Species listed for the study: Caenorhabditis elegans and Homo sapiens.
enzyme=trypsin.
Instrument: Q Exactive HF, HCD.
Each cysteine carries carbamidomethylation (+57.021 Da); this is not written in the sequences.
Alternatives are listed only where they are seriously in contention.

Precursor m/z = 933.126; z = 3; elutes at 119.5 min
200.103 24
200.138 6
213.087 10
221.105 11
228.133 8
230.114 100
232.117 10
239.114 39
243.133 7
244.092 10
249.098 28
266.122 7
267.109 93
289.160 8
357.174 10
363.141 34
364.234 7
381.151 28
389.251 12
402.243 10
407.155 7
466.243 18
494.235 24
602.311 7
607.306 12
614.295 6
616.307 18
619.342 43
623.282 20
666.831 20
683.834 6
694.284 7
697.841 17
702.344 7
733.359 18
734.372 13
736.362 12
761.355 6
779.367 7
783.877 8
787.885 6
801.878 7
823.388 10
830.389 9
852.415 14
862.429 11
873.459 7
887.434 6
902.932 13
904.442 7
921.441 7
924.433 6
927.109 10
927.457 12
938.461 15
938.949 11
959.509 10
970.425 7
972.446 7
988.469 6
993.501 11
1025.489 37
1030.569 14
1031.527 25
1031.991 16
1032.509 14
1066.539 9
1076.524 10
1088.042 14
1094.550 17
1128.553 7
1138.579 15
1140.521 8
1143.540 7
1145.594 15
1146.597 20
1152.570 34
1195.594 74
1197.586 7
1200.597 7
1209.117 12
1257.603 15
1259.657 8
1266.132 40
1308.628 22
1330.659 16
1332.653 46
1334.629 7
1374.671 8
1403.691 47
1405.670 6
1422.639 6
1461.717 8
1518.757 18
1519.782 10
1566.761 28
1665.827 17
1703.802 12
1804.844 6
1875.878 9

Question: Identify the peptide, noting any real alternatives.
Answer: HENIELSVATHYAHGIYQDTETLR (confidence 99%)

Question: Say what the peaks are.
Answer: 389.251 [y3]; 619.342 [y5]; 734.372 [y6]; 862.429 [y7]; 1025.489 [y8]; 1138.579 [y9]; 1195.594 [y10]; 1332.653 [y11]; 666.831 [y11^2+]; 1403.691 [y12]; 702.344 [y12^2+]; 1566.761 [y13]; 783.877 [y13^2+]; 1703.802 [y14]; 852.415 [y14^2+]; 1804.844 [y15]; 902.932 [y15^2+]; 1875.878 [y16]; 938.461 [y16^2+]; 1088.042 [y19^2+]; 1152.570 [y20^2+]; 1209.117 [y21^2+]; 1266.132 [y22^2+]; 1330.659 [y23^2+]; 887.434 [y23^3+]; 267.109 [b2]; 381.151 [b3]; 494.235 [b4]; 623.282 [b5]; 736.362 [b6]; 823.388 [b7]; 993.501 [b9]; 1094.550 [b10]; 616.307 [b11^2+]; 697.841 [b12^2+]; 733.359 [b13^2+]; 801.878 [b14^2+]; 830.389 [b15^2+]; 1032.509 [b18^2+]; 1140.521 [b20^2+]; 602.311 [y5-17]; 1143.540 [y20-18^2+]; 1200.597 [y21-17^2+]; 1257.603 [y22-17^2+]; 249.098 [b2-18]; 363.141 [b3-18]; 904.442 [b8-18]; 1076.524 [b10-18]; 607.306 [b11-18^2+]; 239.114 [a2]; 466.243 [a4]; 927.109 [parent-18^3+]; 927.457 [parent-17^3+]; 200.138 [internal-NI-28]; 228.133 [internal-NI]; 243.133 [internal-IE]; 244.092 [internal-EN]; 266.122 [internal-AHG]; 357.174 [internal-ENI]; 407.155 [internal-YQD]